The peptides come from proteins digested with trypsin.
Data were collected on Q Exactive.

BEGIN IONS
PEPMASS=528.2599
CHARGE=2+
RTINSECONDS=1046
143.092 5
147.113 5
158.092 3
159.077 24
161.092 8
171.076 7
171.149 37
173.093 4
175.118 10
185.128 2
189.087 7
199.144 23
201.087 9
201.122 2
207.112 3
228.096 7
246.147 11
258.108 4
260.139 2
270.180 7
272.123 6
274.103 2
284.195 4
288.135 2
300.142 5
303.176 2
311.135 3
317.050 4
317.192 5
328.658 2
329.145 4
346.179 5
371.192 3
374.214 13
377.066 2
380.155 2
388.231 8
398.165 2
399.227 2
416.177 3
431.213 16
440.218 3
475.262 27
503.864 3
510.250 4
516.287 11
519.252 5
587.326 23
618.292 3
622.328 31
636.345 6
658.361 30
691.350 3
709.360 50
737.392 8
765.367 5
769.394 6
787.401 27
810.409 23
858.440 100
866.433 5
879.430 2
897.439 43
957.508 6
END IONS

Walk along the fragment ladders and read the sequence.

Precursor m/z 528.2599, charge 2+, neutral mass 1054.505 Da.

y fragments, read from the C-terminus, starting with one water and one proton (19.018):
y1 175.118: +156.100 = R
y3 317.192: +142.074 = a gap consistent with A + A
y4 374.214: +57.022 = G
y5 475.262: +101.048 = T
y6 622.328: +147.066 = F
y7 709.360: +87.032 = S
y8 810.409: +101.049 = T
y9 897.439: +87.030 = S
What remains between the final y ion and the whole peptide (MH+)? 158.07 = tentatively A + S, or G + T, order unknown

Result: (158.07 Da)STSFTG(142.074 Da)R, incomplete where a mass is shown.

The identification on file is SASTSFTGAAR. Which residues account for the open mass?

SA accounts for the 158.07 gap (calc. 158.069).
AA accounts for the 142.074 gap (calc. 142.074).
Whole peptide: calculated 1054.504 Da, measured 1054.505.

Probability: 0.99
Ions assigned: 175.118 y1 +R; 317.192 y3 +AA; 374.214 y4 +G; 475.262 y5 +T; 622.328 y6 +F; 709.360 y7 +S; 810.409 y8 +T; 897.439 y9 +S; 159.077 b2 +SA; 158.092 y1-NH3; 691.350 y7-H2O; 346.179 y7-H2O²⁺; 879.430 y9-H2O; 440.218 y9-H2O²⁺; 228.096 b3-H2O; 329.145 b4-H2O; 416.177 b5-H2O; 519.252 parent-H2O²⁺